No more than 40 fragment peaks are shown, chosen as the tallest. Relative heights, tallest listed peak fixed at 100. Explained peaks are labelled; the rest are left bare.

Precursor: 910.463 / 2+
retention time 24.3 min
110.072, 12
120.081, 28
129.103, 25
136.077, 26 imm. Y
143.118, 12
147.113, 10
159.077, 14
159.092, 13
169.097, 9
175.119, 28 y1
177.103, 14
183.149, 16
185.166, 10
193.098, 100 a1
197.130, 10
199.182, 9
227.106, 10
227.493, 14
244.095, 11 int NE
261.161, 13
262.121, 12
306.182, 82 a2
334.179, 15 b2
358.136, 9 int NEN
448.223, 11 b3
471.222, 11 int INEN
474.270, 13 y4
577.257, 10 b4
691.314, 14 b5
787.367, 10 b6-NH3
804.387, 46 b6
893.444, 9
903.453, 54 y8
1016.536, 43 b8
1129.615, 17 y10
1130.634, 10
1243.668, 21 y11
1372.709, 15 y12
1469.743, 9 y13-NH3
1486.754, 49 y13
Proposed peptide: (cam)-YINENLIVNTDELGR
Confidence: moderate

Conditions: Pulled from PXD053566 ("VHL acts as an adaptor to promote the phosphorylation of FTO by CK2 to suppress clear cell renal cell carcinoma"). Sampled organism(s): Homo sapiens. The proteins were cleaved with trypsin. Acquisition: HCD on Q Exactive HF.